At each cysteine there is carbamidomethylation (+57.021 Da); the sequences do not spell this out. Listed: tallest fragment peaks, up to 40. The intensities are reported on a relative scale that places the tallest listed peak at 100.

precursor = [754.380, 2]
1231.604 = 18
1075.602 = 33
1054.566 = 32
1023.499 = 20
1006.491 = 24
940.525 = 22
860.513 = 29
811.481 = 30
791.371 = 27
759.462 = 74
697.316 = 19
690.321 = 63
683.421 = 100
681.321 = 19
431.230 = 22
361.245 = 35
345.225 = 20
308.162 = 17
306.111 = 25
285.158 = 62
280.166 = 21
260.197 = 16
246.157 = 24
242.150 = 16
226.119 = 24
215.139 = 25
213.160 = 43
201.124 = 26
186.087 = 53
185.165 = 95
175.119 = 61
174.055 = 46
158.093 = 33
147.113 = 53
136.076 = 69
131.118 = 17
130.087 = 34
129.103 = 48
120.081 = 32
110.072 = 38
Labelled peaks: 147.11 [y1], 690.32 [y5], 791.37 [y6], 186.09 [b2], 285.16 [b3], 129.10 [y1-H2O], 130.09 [y1-NH3], 158.09 [a2], 136.08 [Y immonium]
First choice: NAVLGYVTPW(diox)NNK - 0.35

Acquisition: Species in the dataset: Spodoptera frugiperda and Trichoplusia ni. Experimental condition: strain: Sf21; material: cells; extract: tryptic peptides, high pH reversed-phase prefractionated; method: MaxQuant Andromeda peak list, HCD FTMS. Proteolysis: trypsin. The software merged each recognised isotope cluster into one peak at charge 1.